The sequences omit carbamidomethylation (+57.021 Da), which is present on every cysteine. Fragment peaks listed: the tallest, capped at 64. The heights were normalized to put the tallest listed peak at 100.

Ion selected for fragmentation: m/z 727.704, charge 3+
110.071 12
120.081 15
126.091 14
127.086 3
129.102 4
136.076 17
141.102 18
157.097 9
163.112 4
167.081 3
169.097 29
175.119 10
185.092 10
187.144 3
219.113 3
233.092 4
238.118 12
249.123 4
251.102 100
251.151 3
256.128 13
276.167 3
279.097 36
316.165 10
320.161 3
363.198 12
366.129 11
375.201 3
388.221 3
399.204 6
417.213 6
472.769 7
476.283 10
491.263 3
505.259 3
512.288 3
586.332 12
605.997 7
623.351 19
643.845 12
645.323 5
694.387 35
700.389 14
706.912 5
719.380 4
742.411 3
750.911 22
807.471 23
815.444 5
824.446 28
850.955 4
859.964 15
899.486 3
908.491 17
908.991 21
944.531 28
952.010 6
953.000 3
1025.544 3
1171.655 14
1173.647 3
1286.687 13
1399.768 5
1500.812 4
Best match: DYSPAFTLDGK[Acetyl]HLAFLSTR
Probability: 0.99
Modified residues: acetylation on K11; Bonds covered: 16 of 18; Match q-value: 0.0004; From protein: Tricorn protease homolog 1 (tri1, Q9RDE2); Organism: Streptomyces coelicolor; Measured neutral mass: 2180.090 Da
Ion assignments: 251.102 is a2+, 279.097 is b2+, 694.387 is y6+, 169.097 is PA internal, 824.446 is y14++, 944.531 is y8+, 807.471 is y7+, 750.911 is y13++, 908.991 is y16++ 13C, 623.351 is y5+, 141.102 is PA-CO internal, 908.491 is y16++, 136.076 is immonium Y, 120.081 is immonium F, 859.964 is y15++, 1171.655 is y10+, 126.091 is immonium K(ac)-NH3, 700.389 is y12++, 256.128 is SPA internal, 1286.687 is y11+, 586.332 is y10++, 363.198 is y3+, 643.845 is y11++, 110.071 is immonium H, 238.118 is SPA-H2O internal, 366.129 is b3+, 175.119 is y1+, 476.283 is y4+, 316.165 is PAF internal, 185.092 is SP internal, 157.097 is SP-CO internal, 605.997 is y16+++, 472.769 is y8++, 417.213 is PAFT internal, 952.010 is y17++, 645.323 is PAFTLD internal, 1399.768 is y12+, 815.444 is y14-H2O++, 1500.812 is y13+, 249.123 is FT internal, 850.955 is y15-H2O++, 899.486 is y16-H2O++, 320.161 is AFT internal, 276.167 is y2+, 219.113 is AF internal, 251.151 is HL internal, 167.081 is SP-H2O internal

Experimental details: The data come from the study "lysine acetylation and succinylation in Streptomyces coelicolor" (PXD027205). Biological source: Streptomyces coelicolor. Mycelium from TSB with 50 mM glucose was lysed in urea buffer with deacetylase inhibitors, TCA-precipitated and trypsin-digested. Acetyl- or succinyl-lysine peptides were enriched with antibody beads and run by nanoLC-MS/MS, data-dependent top 20, on a Q Exactive Orbitrap. The proteins were cleaved with trypsin. The instrument in this experiment was Q Exactive HF-X; ions were fragmented by HCD.